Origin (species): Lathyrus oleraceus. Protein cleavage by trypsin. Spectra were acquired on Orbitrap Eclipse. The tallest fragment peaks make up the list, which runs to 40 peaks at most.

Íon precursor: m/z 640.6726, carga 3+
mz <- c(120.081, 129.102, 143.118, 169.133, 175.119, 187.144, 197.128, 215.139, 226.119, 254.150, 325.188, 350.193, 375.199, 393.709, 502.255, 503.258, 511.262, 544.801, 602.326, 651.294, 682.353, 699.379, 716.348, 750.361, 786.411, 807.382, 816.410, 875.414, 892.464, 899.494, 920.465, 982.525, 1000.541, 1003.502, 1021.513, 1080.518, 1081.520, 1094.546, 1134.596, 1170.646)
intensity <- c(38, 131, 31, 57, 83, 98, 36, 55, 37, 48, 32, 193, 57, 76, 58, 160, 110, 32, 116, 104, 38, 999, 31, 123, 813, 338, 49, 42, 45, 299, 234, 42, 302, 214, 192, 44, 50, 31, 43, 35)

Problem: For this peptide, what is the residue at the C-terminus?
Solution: The residue is arginine (R).

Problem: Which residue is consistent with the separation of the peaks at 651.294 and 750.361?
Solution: Delta = 99.067; match: valine (V) (residue mass 99.068).

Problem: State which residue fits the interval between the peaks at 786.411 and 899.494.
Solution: The two peaks differ by 113.083; this matches leucine or isoleucine (L/I), residue mass 113.084.

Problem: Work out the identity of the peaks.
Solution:
120.081: imm. F
169.133: PV-28 internal
175.119: y1
187.144: IT-28 internal
197.128: PV internal
215.139: IT internal
325.188: PVQ internal
350.193: y6^2
375.199: y3
393.709: y7^2
502.255: b10-18^2
503.258: y4
511.262: b10^2
602.326: y5
651.294: b6
682.353: y6-17
699.379: y6
750.361: b7
786.411: y7
807.382: b8
899.494: y8
920.465: b9
982.525: y9-18
1000.541: y9
1003.502: b10-18
1021.513: b10
1134.596: b11
1170.646: y11

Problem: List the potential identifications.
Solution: KFGASC(cam)VGITLSPVQAER - very strong, 99%